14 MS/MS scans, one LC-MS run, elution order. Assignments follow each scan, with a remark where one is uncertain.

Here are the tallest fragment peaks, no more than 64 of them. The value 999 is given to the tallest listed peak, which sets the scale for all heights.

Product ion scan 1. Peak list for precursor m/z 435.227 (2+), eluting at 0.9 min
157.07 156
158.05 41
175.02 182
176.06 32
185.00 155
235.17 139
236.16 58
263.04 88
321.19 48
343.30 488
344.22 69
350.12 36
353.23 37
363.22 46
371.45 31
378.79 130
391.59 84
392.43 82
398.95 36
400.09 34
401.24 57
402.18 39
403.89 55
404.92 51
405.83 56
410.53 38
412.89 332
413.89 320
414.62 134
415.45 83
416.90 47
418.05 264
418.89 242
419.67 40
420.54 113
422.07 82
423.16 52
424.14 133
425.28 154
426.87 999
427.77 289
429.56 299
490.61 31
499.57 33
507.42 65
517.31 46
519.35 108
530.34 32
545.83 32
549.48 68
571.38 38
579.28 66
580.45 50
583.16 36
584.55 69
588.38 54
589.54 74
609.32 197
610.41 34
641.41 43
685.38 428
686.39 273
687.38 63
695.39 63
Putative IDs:
1. SPPAVNER: 95%
Chemical formula: C36H60N12O13
Peak assignments:
157.07 → a2+ or y1-H2O+
175.02 → y1+
185.00 → b2+
343.30 → y6++
353.23 → b4+
391.59 → y7++
418.05 → y3+
517.31 → y4+
588.38 → y5+
685.38 → y6+
695.39 → b7+

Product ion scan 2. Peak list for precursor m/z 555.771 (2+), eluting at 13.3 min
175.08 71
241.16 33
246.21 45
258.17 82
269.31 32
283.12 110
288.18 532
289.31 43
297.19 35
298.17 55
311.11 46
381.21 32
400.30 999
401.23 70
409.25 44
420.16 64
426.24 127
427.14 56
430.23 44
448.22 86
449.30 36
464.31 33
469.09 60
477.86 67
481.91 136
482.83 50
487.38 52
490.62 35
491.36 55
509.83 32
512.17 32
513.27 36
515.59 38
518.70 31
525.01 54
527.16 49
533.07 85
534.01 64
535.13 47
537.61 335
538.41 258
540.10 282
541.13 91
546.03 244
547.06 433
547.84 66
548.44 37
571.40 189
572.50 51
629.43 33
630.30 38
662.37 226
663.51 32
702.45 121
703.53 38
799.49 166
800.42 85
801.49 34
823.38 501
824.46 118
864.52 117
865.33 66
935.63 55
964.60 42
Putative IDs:
1. GVDHMPADLR: 90%
Chemical formula: C46H75N15O15S
Peak assignments:
175.08 → y1+
288.18 → y2+
381.21 → a4+
409.25 → b4+
540.10 → b5+
541.13 → b5+ iso1
547.06 → precursor-H2O++
571.40 → y5+
572.50 → y5+ iso1
702.45 → y6+
703.53 → y6+ iso1
823.38 → b8+
824.46 → b8+ iso1

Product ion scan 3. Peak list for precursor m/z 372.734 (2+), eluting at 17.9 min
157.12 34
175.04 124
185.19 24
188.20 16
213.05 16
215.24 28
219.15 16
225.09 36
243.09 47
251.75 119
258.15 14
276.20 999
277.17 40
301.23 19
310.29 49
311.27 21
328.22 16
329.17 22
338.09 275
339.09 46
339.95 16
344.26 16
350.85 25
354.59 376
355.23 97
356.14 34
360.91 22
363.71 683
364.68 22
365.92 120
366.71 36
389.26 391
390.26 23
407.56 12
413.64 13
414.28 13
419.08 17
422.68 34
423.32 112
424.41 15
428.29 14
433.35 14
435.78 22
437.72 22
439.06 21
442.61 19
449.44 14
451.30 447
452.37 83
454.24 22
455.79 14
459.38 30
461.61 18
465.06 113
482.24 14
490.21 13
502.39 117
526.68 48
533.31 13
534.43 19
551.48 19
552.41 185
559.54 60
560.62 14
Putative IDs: no confident match

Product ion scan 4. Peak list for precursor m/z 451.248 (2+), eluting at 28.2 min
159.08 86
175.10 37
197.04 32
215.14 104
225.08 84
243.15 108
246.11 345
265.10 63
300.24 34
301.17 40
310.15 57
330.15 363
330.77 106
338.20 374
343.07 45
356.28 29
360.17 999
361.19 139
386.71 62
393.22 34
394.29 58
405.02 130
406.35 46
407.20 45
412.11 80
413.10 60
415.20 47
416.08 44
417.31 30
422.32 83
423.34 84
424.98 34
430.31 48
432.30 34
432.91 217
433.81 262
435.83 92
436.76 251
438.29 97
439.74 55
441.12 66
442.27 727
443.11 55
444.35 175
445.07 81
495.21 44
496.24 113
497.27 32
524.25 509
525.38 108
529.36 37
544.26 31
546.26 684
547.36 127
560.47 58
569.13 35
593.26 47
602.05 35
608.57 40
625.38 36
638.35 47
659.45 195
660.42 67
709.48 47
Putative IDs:
1. ELLWNAR: 98%
Chemical formula: C41H64N12O11
Peak assignments:
159.08 → W immonium
175.10 → y1+
215.14 → a2+
225.08 → b2-H2O+
243.15 → b2+
246.11 → y2+
330.15 → y5++
338.20 → b3-H2O+
356.28 → b3+
360.17 → y3+
361.19 → y3+ iso1
386.71 → y6++
442.27 → precursor-H2O++
524.25 → b4-H2O+
525.38 → b4-H2O+ iso1
546.26 → y4+
547.36 → y4+ iso1
638.35 → b5-H2O+
659.45 → y5+
660.42 → y5+ iso1

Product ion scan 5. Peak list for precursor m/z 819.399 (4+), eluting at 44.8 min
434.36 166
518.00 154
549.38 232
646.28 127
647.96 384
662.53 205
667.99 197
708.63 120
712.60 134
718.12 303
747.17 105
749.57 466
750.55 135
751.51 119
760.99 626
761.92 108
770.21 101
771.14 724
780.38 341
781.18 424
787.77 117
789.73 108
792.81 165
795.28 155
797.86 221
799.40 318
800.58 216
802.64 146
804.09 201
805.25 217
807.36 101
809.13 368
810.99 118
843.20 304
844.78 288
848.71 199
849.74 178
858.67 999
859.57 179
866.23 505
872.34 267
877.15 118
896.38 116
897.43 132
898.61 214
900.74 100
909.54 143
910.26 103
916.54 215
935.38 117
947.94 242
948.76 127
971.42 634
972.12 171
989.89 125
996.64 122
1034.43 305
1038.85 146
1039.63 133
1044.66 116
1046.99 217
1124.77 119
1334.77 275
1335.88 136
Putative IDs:
1. HGDTLSQGVAHDTC[+57.0215]HVPQPLEFVSLDATSR: 90%
Chemical formula: C139H216N42O48S
Peak assignments:
434.36 → y4+
549.38 → y5+
647.96 → b18+++
662.53 → y6+
667.99 → y12++
718.12 → b20+++
749.57 → y7+
750.55 → y7+ iso1
760.99 → b21+++
809.13 → b15++
843.20 → b23+++
848.71 → y8+
858.67 → b16++
971.42 → b18++
1034.43 → b29+++
1124.77 → y10+
1334.77 → y12+
1335.88 → y12+ iso1

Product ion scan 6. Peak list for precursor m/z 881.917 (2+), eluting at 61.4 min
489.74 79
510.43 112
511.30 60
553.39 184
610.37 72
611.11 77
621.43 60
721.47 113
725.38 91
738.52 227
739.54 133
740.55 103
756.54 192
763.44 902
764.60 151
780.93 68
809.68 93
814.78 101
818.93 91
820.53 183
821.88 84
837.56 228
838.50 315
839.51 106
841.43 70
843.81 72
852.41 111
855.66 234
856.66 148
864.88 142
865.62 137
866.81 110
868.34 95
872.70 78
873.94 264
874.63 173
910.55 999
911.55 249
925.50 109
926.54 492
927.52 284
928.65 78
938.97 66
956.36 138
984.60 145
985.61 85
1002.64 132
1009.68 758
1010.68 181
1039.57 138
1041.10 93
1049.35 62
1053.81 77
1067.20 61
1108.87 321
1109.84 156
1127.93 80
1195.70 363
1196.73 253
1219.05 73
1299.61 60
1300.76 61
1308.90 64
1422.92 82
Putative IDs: unidentified

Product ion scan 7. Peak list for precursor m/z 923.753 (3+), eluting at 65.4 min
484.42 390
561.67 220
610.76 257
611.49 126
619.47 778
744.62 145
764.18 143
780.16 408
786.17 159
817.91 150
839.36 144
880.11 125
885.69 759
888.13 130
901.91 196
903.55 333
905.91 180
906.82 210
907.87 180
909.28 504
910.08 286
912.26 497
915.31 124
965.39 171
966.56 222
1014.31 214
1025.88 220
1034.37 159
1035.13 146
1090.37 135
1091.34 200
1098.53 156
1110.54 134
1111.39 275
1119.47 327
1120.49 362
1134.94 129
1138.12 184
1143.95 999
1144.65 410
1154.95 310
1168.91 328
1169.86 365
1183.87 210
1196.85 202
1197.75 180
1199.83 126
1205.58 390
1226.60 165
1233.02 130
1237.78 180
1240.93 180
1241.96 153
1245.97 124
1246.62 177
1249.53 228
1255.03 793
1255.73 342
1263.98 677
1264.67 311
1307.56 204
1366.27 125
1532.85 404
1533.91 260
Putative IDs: not identified

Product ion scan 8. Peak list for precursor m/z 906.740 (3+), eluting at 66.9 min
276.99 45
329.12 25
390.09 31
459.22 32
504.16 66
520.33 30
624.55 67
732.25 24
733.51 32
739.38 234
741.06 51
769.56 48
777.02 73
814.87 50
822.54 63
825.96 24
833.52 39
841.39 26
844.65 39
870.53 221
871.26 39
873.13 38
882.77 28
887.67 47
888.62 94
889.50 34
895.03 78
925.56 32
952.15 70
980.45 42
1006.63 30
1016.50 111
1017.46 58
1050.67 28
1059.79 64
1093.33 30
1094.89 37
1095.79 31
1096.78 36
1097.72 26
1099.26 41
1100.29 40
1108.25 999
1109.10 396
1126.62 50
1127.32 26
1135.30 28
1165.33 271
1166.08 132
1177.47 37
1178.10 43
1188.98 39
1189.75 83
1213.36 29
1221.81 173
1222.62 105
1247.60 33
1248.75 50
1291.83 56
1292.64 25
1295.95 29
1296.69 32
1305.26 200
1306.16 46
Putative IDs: unidentified

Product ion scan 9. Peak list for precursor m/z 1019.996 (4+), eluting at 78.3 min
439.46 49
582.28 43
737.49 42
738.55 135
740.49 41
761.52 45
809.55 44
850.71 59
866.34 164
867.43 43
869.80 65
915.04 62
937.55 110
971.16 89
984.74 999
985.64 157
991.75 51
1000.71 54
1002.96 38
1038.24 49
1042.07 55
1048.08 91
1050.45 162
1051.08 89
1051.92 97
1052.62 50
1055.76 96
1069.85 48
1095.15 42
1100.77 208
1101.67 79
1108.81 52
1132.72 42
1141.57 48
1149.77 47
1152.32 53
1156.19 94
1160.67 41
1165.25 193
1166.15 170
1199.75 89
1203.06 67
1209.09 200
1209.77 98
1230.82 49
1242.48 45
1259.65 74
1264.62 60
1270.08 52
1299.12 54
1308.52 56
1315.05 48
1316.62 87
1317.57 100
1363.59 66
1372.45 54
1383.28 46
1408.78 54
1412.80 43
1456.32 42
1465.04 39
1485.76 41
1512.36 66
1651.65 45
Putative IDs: unknown

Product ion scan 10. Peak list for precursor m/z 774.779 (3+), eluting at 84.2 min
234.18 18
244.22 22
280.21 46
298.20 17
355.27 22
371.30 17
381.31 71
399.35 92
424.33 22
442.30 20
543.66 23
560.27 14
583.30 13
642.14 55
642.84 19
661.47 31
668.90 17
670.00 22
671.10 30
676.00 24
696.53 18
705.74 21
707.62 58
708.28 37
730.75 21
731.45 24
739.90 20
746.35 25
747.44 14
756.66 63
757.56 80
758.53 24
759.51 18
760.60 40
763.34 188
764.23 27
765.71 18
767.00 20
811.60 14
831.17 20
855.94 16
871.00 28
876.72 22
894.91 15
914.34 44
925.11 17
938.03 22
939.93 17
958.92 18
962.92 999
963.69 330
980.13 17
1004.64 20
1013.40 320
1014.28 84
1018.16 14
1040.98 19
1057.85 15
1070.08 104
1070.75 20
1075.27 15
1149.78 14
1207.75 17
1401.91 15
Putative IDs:
1. SPLTPSSLVILENAAASLLNRR: 90%
Chemical formula: C101H176N30O32
Peak assignments:
381.31 → b4-H2O+
399.35 → b4+
543.66 → y10++
914.34 → y17++
962.92 → y18++
1013.40 → y19++
1070.08 → y20++

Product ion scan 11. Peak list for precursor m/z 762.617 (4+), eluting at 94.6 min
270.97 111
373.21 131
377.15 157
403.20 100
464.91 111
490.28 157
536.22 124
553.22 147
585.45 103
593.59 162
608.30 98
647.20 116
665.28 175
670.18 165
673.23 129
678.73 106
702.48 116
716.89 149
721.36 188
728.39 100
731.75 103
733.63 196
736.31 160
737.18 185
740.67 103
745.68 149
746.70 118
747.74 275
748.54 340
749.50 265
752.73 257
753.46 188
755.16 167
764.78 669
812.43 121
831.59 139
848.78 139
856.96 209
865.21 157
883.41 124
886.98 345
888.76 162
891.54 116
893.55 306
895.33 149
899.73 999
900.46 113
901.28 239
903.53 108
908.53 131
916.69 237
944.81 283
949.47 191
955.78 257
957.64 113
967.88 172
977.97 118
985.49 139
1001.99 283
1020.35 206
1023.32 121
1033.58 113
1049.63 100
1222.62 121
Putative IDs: none found

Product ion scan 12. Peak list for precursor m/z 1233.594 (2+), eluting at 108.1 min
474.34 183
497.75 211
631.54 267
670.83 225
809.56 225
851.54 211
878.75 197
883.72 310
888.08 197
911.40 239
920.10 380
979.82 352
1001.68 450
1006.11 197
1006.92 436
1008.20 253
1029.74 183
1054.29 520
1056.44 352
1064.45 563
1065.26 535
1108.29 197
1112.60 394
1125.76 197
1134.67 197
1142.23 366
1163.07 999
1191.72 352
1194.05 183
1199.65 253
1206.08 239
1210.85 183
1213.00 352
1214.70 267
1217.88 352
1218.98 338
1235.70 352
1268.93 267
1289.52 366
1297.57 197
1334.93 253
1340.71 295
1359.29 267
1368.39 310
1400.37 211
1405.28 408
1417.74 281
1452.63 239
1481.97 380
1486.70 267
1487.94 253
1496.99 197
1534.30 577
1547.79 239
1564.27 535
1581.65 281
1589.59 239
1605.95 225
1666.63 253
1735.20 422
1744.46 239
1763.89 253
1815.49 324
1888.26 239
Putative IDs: unknown

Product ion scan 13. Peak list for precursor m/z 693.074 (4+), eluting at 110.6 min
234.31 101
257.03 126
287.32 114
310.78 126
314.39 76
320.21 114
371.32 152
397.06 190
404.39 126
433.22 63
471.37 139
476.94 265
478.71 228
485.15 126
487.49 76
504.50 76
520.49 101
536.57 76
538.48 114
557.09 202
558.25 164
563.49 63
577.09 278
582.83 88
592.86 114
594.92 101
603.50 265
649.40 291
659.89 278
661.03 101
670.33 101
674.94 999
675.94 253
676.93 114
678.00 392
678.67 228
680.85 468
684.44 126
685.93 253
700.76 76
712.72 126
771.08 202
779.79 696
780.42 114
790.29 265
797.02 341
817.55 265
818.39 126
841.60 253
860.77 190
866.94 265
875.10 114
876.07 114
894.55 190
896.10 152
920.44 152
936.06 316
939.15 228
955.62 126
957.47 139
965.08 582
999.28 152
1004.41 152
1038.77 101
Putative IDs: no reliable match

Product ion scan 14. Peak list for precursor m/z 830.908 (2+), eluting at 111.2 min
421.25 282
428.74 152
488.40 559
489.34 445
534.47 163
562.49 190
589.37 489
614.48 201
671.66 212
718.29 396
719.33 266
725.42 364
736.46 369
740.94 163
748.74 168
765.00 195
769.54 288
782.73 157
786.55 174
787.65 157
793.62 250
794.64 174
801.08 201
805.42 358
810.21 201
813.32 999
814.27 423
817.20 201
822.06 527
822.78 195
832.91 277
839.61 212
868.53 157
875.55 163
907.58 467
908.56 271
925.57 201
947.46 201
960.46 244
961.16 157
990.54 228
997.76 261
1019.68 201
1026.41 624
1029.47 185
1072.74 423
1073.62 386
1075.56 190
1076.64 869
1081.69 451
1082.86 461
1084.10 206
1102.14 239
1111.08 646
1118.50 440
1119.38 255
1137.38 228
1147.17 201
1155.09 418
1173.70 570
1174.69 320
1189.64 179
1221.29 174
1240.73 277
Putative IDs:
1. [+42.0106]-MQFIYSLFTPSER: 45%
Peak assignments:
421.25 → a3+
488.40 → y4+
534.47 → a4+
562.49 → b4+
589.37 → y5+
725.42 → b5+
736.46 → y6+
822.06 → precursor-H2O++
907.58 → b7-H2O+
925.57 → b7+
1072.74 → b8+
1173.70 → b9+
1174.69 → b9+ iso1

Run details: The specimen is from Trypanosoma brucei brucei TREU927. Conditions of this sample: strain: TREU927; material: affinity-purified mitoribosomal small subunit assembly intermediate. The protein sample was treated with trypsin for digestion. MS instrument: LTQ Orbitrap Elite. MS2 resolution: low (0.5 m/z tolerance).